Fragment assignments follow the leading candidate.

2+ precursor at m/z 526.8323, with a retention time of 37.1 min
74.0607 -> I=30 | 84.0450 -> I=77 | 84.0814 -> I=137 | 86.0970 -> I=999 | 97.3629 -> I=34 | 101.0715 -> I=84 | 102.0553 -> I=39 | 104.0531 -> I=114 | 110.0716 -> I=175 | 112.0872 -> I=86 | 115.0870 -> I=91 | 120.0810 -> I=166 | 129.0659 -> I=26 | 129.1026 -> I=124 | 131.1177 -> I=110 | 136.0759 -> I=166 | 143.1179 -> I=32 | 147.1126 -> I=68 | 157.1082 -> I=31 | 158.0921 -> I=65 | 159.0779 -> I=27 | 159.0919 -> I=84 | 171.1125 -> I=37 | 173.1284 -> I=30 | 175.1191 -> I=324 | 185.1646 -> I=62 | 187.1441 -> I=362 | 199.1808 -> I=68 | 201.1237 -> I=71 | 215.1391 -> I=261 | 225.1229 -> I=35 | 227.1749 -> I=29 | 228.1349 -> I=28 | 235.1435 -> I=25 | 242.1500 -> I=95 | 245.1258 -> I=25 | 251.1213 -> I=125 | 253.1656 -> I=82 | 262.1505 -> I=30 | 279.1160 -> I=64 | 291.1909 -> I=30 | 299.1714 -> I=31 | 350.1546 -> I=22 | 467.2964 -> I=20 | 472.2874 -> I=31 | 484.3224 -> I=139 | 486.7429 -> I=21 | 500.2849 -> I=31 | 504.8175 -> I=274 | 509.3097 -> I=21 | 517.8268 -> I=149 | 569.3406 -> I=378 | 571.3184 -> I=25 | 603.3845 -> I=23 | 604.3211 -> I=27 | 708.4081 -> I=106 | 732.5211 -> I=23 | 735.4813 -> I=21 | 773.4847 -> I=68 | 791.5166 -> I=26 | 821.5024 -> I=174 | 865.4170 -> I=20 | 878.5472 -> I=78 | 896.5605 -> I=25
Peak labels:
175.12 y1
262.15 y2
472.29 y4
569.34 y5
215.14 b2
484.32 b4
291.19 b5++
791.52 b7
878.55 b8
157.11 y1-H2O
158.09 y1-NH3
245.13 y2-NH3
228.13 y4-NH3++
708.41 y6-NH3
821.50 y7-NH3
467.30 b4-NH3
74.06 a1
187.14 a2
517.83 precursor-H2O++
173.13 internal LS-CO
199.18 internal LI-CO
201.12 internal LS
227.17 internal LI
86.10 L/I immonium
112.09 R-NH3 immonium
ID: TLIRPPLSR, very strong
Modifications: none
Calculated mass: 1051.6502 Da
Precursor mass error: -0.2 ppm
Cleavages seen: 5 of 8
Neutral mass: 1051.650 Da

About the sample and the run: The sample material stems from Paracoccus denitrificans SD1. Experimental condition: material: cells. Digestion protease: trypsin. Note that the data were acquired on Orbitrap Exploris 480 with HCD fragmentation.